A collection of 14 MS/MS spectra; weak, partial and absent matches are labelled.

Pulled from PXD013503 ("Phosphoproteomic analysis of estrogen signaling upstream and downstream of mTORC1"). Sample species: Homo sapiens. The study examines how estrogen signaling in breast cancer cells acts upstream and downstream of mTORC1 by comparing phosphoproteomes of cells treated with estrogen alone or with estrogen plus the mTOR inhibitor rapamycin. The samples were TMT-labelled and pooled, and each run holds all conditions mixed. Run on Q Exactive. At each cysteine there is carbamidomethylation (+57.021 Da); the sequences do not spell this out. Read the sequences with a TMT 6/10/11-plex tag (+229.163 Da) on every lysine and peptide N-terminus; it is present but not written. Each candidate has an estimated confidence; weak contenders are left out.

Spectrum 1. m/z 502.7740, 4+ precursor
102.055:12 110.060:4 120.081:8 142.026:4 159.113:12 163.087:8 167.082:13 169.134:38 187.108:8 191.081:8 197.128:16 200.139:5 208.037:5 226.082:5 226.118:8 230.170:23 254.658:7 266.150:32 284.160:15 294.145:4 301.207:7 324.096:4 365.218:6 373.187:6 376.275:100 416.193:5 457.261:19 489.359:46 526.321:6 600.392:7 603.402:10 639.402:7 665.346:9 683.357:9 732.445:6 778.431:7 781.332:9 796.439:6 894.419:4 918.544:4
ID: ASS[Phospho]PELPVSVENIK
Match confidence: leaning, 80%
Next best: AS[Phospho]SPELPVSVENIK - doubtful, 20%
Same sequence; the site is what is uncertain.
Labelled peaks (first sequence):
mz,ion
376.275,y1
489.359,y2
603.402,y3
732.445,y4
918.544,y6
301.207,b1
781.332,b5
894.419,b6
457.261,b3-H3PO4
683.357,b5-H3PO4
796.439,b6-H3PO4
159.113,int VS-CO
169.134,int PV-CO
187.108,int VS
197.128,int PV
266.150,int PVS-H2O
284.160,int PVS
102.055,immonium E
230.170,cleaved tag

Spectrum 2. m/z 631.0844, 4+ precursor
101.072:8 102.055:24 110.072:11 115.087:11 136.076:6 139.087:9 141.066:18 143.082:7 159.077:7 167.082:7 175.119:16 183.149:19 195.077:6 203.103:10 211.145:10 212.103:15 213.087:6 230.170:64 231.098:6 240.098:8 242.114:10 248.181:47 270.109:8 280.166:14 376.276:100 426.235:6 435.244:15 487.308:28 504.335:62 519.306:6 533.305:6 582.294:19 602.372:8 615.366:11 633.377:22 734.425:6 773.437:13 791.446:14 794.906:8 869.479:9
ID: none found

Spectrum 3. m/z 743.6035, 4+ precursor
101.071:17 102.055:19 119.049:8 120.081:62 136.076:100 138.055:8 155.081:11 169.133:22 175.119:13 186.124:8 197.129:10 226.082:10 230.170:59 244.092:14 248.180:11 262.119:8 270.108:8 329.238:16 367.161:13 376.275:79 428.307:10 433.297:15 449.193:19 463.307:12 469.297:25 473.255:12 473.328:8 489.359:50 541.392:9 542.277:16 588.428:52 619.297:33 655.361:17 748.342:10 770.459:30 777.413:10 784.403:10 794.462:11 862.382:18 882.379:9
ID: no reliable match

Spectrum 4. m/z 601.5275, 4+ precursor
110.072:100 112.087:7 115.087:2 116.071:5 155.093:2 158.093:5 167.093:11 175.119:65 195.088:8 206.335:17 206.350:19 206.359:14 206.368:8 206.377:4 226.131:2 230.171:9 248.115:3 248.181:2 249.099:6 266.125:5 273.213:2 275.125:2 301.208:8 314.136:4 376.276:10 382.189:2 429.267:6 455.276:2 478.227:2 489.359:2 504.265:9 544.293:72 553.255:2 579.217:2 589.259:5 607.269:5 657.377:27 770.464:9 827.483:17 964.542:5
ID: AQDIIGHHQS[Phospho]EDRETSDR
Match confidence: confident, 98%
Next best: none
Labelled peaks:
mz,ion
175.119,y1
478.227,y4
607.269,y5
382.189,y6++
301.208,b1
429.267,b2
544.293,b3
657.377,b4
770.464,b5
827.483,b6
964.542,b7
158.093,y1-NH3
589.259,y5-H2O
273.213,a1
167.093,int GH-CO
195.088,int GH
266.125,int HQ
275.125,int HH
110.072,immonium H
112.087,immonium R-NH3
230.171,cleaved tag

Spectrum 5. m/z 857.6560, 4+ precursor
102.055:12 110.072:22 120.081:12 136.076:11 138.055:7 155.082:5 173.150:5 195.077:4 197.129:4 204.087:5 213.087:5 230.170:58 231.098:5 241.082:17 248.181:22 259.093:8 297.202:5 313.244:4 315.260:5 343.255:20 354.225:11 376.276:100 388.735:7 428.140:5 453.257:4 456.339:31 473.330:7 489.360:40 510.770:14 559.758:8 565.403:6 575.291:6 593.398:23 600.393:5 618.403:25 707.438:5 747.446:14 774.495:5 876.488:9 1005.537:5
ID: LLHNS[Phospho]EDEQS[Phospho]LKS[Phospho]EIEEEELK via the M+1 peak
Match confidence: confident, 99%
Next best: none
Labelled peaks:
mz,ion
376.276,y1
489.360,y2
618.403,y3
747.446,y4
876.488,y5
1005.537,y6
343.255,b1
456.339,b2
593.398,b3
297.202,b3++
707.438,b4
354.225,b4++
559.758,b7++
600.393,y3-H2O
388.735,b5-H3PO4++
453.257,b6-H3PO4++
510.770,b7-H3PO4++
575.291,b8-H3PO4++
315.260,a1
565.403,a3
231.098,int EE-CO
241.082,int EE-H2O
259.093,int EE
102.055,immonium E
110.072,immonium H
230.170,cleaved tag

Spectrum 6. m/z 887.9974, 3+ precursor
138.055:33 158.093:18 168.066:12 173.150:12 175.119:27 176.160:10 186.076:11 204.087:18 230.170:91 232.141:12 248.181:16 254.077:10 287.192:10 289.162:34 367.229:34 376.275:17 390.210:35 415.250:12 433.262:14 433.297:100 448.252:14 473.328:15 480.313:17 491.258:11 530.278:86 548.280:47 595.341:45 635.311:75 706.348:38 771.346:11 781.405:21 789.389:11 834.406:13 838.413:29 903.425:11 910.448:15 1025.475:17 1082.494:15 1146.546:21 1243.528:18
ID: unidentified

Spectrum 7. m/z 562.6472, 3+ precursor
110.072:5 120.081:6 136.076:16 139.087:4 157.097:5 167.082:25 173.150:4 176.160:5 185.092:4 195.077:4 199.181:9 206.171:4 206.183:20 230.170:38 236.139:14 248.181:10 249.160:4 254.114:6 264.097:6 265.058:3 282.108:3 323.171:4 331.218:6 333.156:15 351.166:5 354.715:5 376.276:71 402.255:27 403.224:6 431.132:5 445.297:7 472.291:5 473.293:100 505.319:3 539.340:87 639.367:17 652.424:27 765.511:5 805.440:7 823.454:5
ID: TAAPS[Phospho]PSLLYK
Match confidence: fairly confident, 95%
Next best: TAAPSPS[Phospho]LLYK - doubtful, 5%
Same sequence; the site is what is uncertain.
Labelled peaks (first sequence):
mz,ion
376.276,y1
539.340,y2
652.424,y3
765.511,y4
331.218,b1
402.255,b2
473.293,b3
639.367,b5-H3PO4
823.454,b7-H3PO4
445.297,a3
157.097,int PS-CO
167.082,int PS-H2O
185.092,int PS
265.058,int PS[Phospho]
136.076,immonium Y
230.170,cleaved tag

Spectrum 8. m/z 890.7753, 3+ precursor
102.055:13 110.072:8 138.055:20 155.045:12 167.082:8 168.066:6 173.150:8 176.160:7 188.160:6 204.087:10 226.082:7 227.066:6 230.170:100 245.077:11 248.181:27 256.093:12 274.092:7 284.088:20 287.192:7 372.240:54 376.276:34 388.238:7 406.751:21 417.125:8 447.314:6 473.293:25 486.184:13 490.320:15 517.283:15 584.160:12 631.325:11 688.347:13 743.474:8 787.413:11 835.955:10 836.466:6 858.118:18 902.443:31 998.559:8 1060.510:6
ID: none found

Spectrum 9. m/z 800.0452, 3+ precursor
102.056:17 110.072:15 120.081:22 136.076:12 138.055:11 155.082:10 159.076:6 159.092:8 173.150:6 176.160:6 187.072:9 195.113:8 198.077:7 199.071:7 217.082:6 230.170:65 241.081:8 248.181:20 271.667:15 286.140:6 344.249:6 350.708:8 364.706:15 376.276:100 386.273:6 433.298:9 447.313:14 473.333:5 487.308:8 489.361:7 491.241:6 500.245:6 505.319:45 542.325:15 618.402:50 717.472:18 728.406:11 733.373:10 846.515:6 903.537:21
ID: no reliable match

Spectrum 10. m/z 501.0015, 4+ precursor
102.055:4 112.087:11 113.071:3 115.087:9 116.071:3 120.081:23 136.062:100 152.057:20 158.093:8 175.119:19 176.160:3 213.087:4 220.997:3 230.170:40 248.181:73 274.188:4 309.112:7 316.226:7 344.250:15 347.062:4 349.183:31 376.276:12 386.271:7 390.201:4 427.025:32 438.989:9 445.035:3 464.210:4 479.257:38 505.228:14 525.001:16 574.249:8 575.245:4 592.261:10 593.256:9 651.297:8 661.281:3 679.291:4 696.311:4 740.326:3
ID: unidentified

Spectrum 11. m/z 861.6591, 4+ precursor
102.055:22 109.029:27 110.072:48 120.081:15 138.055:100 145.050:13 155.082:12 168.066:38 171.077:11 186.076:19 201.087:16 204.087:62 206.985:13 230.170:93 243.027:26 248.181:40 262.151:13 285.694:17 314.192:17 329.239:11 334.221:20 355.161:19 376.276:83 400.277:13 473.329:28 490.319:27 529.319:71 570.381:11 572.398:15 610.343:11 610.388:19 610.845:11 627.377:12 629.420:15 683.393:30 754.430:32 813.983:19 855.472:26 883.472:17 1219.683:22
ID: unidentified

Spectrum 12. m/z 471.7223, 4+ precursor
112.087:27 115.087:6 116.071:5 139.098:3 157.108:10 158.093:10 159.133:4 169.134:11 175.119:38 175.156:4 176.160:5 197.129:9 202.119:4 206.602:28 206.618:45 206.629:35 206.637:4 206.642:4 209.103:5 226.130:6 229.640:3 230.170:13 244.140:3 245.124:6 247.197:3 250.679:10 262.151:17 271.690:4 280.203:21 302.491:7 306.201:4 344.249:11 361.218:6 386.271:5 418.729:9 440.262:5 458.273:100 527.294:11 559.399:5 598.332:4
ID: RRS[Phospho]RS[Phospho]RAS[Phospho]PVSR
Match confidence: confident, 99%
Next best: none
Labelled peaks:
mz,ion
175.119,y1
262.151,y2
361.218,y3
458.273,y4
229.640,y4++
386.271,b1
271.690,b2++
157.108,y1-H2O
158.093,y1-NH3
244.140,y2-H2O
245.124,y2-NH3
440.262,y4-H2O
527.294,y5-H3PO4
598.332,y6-H3PO4
306.201,b3-H3PO4++
169.134,int PV-CO
197.129,int PV
112.087,immonium R-NH3
230.170,cleaved tag

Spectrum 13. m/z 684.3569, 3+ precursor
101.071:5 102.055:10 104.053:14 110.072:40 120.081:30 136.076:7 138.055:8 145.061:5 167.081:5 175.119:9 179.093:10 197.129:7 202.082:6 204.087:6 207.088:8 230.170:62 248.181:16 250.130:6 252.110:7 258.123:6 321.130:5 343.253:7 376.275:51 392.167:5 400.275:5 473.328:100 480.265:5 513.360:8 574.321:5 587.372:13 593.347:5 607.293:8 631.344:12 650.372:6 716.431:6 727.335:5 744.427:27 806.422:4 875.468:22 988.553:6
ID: LCAGIMITAS[Phospho]HNPK
Match confidence: leaning, 75%
Next best: LCAGIMIT[Phospho]ASHNPK - doubtful, 25%
Same sequence; the site is what is uncertain.
Labelled peaks (first sequence):
mz,ion
376.275,y1
473.328,y2
587.372,y3
343.253,b1
574.321,b3
631.344,b4
744.427,b5
875.468,b6
988.553,b7
716.431,a5
252.110,int HN
104.053,immonium M
110.072,immonium H
230.170,cleaved tag

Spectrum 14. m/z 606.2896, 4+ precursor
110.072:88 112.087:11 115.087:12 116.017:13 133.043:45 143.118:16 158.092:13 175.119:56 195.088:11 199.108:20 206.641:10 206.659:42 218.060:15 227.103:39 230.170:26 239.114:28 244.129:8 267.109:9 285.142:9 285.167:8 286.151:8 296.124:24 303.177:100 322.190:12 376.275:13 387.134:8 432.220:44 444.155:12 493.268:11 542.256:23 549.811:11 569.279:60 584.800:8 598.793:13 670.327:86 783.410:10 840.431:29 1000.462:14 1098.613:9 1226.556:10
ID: STRS[Phospho]VENLPECGITHEQR
Match confidence: tentative, 45%
Next best: S[Phospho]TRSVENLPECGITHEQR - doubtful, 30%; ST[Phospho]RSVENLPECGITHEQR - doubtful, 20%
Same sequence; the site is what is uncertain.
Labelled peaks (first sequence):
mz,ion
175.119,y1
303.177,y2
432.220,y3
569.279,y4
285.142,y4++
670.327,y5
783.410,y6
1000.462,y8
1226.556,y10
542.256,b7++
598.793,b8++
158.092,y1-NH3
285.167,y2-H2O
286.151,y2-NH3
322.190,b4-H3PO4++
493.268,b7-H3PO4++
1098.613,b8-H3PO4
549.811,b8-H3PO4++
199.108,int PE-CO
218.060,int CG
227.103,int PE
239.114,int TH
267.109,int HE
387.134,int PEC
444.155,int PECG
110.072,immonium H
112.087,immonium R-NH3
133.043,immonium C(cam)
230.170,cleaved tag